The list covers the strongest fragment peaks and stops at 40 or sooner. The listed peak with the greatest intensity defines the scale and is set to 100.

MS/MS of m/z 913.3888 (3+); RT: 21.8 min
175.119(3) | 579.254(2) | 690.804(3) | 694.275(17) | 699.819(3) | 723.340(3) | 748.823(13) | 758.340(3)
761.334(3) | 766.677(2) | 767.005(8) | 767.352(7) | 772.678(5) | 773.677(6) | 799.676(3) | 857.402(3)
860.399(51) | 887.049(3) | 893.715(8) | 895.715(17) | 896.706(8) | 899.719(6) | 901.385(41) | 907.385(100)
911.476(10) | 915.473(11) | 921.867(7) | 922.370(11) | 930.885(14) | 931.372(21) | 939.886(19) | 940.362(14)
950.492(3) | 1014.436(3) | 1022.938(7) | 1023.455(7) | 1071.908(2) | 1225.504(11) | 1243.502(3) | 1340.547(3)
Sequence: GYSDRDGYGRDRDYSDHPSGGSYR - fairly confident, 90%
PTMs: none; Chemical formula: C113H160N38O43; Calculated monoisotopic mass: 2737.1501 Da; Matched intensity: 59%; Backbone bonds with an ion: 8 of 23; From protein: RNA-binding motif protein, X chromosome (RBMX, P38159); Species: Homo sapiens; Neutral mass: 2737.145 Da; Order not fixed by the main ion series: G1-R5, G7-D11, Y14-D16, P18-Y23
Ion assignments:
m/z 175.119: y1
m/z 579.254: b5
m/z 690.804: b12-18^2
m/z 694.275: b6
m/z 699.819: b12^2
m/z 723.340: y7
m/z 748.823: y13^2
m/z 860.399: y8
m/z 907.385: prec-18^3
m/z 930.885: b16-18^2
m/z 931.372: b16-17^2
m/z 939.886: b16^2
m/z 1014.436: y18-17^2
m/z 1022.938: y18^2
m/z 1225.504: y11
m/z 1340.547: y12

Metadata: Sample species: Homo sapiens. Sample conditions: extract: whole proteome; method: triplex SILAC (light/medium/heavy), basic reversed-phase fractionation, Q Exactive; silac mix: light lenalidomide 1 uM, medium lenalidomide 10 uM, heavy DMSO; fraction: 10. The digesting enzyme was trypsin. Fragmentation = HCD.